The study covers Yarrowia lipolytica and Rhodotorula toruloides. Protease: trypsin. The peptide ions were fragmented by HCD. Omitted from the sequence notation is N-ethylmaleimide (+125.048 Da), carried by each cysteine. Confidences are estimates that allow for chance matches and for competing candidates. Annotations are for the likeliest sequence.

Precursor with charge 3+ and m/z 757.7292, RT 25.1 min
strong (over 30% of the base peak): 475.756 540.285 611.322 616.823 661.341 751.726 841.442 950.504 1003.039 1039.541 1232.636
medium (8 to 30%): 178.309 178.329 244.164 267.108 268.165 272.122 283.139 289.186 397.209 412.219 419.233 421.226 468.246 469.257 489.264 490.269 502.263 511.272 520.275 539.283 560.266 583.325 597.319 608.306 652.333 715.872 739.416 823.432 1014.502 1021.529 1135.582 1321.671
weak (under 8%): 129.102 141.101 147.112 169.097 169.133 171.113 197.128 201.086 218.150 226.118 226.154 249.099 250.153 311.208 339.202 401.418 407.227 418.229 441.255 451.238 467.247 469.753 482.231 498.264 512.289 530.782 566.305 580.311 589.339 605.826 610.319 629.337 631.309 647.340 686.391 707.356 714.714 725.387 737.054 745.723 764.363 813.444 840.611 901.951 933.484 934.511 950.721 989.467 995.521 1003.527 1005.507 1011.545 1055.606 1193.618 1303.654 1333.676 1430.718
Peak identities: y1 +K = 147.112, y2 +P = 244.164, y6 = 725.387, y8 +PQ = 950.504, y8²⁺ = 475.756, y10 +GQ = 1135.582, y11 +P = 1232.636, y11²⁺ = 616.823, y12 +T = 1333.676, y13 +P = 1430.718, y13²⁺ = 715.872, y17²⁺ = 934.511, y18²⁺ +H = 1003.039, y19³⁺ +H = 714.714, b2 +EH = 267.108, b4 +HR = 560.266, b5 +A = 631.309, b7 +PL = 841.442, b7²⁺ = 421.226, b8²⁺ +P = 469.753, b9 +T = 1039.541, b9²⁺ = 520.275, b11 +PG = 1193.618, b11²⁺ = 597.319, b12 +Q = 1321.671, b12²⁺ = 661.341, b16²⁺ = 901.951, b18²⁺ +PQ = 1014.502, y1-H2O = 129.102, y2-H2O = 226.154, y5-NH3 = 580.311, y8-NH3 = 933.484, y8-NH3²⁺ = 467.247, y11-NH3²⁺ = 608.306, y13-NH3²⁺ = 707.356, b2-H2O = 249.099, b4-NH3²⁺ = 272.122, b7-H2O = 823.432, b7-H2O²⁺ = 412.219, b9-H2O = 1021.529, b9-H2O²⁺ = 511.272, b12-H2O = 1303.654, b12-H2O²⁺ = 652.333, b18-H2O²⁺ = 1005.507, a7 = 813.444, a9 = 1011.545, parent-H2O³⁺ = 751.726, AP-CO internal = 141.101, AP internal = 169.097, QP internal = 226.118, PGQ internal = 283.139, HHRA internal = 502.263
Putative IDs:
#1 EHHRAPLPTPGQPQQQPQPK 0.99
Modified residues: none; Chemical formula: C99H155N33O29; Matched intensity: 67%; Bonds covered: 15 of 19; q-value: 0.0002; Neutral mass: 2270.166 Da